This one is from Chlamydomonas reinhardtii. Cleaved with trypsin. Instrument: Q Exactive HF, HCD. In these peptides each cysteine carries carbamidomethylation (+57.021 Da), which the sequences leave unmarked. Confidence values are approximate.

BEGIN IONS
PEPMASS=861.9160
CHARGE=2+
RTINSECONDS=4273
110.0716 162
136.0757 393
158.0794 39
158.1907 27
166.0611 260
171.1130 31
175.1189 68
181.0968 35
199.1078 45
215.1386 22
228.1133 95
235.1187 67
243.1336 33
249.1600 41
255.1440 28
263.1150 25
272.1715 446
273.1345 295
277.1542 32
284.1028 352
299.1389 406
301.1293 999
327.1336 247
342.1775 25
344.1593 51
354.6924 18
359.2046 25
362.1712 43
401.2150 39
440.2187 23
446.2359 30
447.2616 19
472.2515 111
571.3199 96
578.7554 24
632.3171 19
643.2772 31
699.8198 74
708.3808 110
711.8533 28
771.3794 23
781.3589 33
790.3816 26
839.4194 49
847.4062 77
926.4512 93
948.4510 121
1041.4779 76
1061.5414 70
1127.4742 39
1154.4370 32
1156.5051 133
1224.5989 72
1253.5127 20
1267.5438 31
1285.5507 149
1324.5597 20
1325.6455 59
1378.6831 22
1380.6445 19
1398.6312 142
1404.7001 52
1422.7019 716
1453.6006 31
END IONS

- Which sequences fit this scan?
  YHPTYLTGGTWSPSR (confidence 0.98)

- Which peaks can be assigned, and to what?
  Imm-H at 110.0716, Imm-Y at 136.0757, int(PT-CO) at 171.1130, y1 at 175.1189, int(PT-H2O) at 181.0968, int(PT) at 199.1078, int(LT) at 215.1386, int(HP) at 235.1187, int(YL-CO) at 249.1600, a2 at 273.1345, int(YL) at 277.1542, b2 at 301.1293, y3-NH3 at 342.1775, int(PTY-H2O) at 344.1593, y3 at 359.2046, int(PTY) at 362.1712, y4 at 446.2359, y5 at 632.3171, y13++ at 711.8533, y14-H2O++ at 771.3794, y7 at 790.3816, y8 at 847.4062, y9 at 948.4510, y10 at 1061.5414, y11 at 1224.5989, y12 at 1325.6455, y13-H2O at 1404.7001, y13 at 1422.7019